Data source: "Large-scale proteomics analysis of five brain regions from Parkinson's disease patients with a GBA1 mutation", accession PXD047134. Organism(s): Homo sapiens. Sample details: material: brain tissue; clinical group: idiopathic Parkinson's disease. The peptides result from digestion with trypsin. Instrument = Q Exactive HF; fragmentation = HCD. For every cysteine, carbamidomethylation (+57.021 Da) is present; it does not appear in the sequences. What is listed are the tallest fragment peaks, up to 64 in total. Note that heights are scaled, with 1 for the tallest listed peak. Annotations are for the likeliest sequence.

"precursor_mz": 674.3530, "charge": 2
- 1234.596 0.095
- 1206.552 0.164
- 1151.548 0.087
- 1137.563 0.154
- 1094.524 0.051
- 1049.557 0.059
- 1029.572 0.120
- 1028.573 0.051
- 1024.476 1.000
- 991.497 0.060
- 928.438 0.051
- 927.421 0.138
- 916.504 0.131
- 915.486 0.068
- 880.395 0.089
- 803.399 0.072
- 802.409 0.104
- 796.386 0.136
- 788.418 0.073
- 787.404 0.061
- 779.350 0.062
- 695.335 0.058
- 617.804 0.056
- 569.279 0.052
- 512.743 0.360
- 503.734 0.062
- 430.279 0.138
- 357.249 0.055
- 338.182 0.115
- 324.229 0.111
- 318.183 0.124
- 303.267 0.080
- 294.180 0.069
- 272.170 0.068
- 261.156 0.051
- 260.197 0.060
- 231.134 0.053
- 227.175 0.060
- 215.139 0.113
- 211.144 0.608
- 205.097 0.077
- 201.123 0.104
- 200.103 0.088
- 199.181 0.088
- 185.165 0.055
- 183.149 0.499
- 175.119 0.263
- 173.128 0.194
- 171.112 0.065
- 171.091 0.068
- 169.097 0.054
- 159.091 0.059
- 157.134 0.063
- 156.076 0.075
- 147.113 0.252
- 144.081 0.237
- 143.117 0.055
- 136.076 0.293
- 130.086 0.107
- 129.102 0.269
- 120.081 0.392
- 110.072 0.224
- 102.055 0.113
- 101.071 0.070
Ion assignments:
175.119	y1
338.182	y2
695.335	y5
796.386	y6
927.421	y7
1024.476	y8
512.743	y8++
1137.563	y9
569.279	y9++
1234.596	y10
617.804	y10++
211.144	b2
324.229	b3
779.350	y6-NH3
503.734	y8-H2O++
183.149	a2
173.128	TV-CO internal
201.123	TV internal
102.055	imm(E)
136.076	imm(Y)
Hits:
- IPLPMTVEEYR	firm, 99%
Elemental formula: C61H98N14O18S
Share of listed intensity explained: 50%
Bonds covered: 8 of 10
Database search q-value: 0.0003
Protein match: Membrane-associated phosphatidylinositol transfer protein 2 (PITPNM2, Q9BZ72)
Observed mass: 1346.691 Da
Order not shown by the fragments: V7-E9